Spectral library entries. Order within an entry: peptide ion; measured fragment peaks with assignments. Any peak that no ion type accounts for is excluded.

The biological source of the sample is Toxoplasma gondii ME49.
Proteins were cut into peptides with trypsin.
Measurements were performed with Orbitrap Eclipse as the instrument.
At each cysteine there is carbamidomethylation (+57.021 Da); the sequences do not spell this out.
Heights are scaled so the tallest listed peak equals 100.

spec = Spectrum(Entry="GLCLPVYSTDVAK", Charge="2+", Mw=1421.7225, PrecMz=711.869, productMz=[129.102,133.042,136.076,143.117,147.112,169.133,171.112,197.128,246.127,274.121,303.148,331.143,360.193,432.249,447.223,467.175,490.259,533.295,546.804,620.327,663.300,783.387,882.454,961.506,979.510,1092.595,1252.619], int=[3,22,3,7,2,4,6,5,13,5,5,42,4,3,2,3,8,3,2,6,12,14,6,4,100,13,5], assignment=["y1-H2O","immonium C(cam)","immonium Y","a2","y1","internal PV-CO","b2","internal PV","internal LC-CO","internal LC","a3","b3","internal PVY","y4","internal PVYS","internal YSTD","y9++","y5","y10++","y6","internal PVYSTD","y7","y8","y9-H2O","y9","y10","y11"])
Assignment confidence: very strong